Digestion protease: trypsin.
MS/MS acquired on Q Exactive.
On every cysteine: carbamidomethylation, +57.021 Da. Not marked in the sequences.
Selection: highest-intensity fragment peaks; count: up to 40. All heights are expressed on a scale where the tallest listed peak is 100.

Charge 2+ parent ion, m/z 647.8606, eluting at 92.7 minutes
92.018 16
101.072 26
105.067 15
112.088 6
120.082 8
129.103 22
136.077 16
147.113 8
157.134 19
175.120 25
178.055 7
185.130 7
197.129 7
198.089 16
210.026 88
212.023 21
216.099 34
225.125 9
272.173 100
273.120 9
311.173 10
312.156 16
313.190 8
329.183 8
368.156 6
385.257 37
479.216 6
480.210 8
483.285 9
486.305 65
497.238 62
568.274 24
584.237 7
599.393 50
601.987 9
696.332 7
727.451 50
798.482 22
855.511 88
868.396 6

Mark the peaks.
101.072 is Q immonium, 112.088 is R-NH3 immonium, 175.120 is y(1)+, 197.129 is a(2)+, 198.089 is internal-SQ-H2O, 216.099 is internal-SQ, 225.125 is b(2)+, 272.173 is y(2)+, 273.120 is internal-SQG, 311.173 is internal-ISQ-H2O, 312.156 is b(3)+, 313.190 is internal-AQI, 329.183 is internal-ISQ, 385.257 is y(3)+, 480.210 is b(5)-NH3+, 483.285 is y(9)-H2O++, 486.305 is y(4)+, 497.238 is b(5)+, 568.274 is b(6)+, 599.393 is y(5)+, 696.332 is b(7)+, 727.451 is y(6)+, 798.482 is y(7)+, 855.511 is y(8)+

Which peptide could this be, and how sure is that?
[Gln->pyro-Glu]-QISQGAQITLPR - 99%

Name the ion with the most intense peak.
What appears at m/z 272.173 is y(2)+, namely the last 2 residues (PR), charge 1+.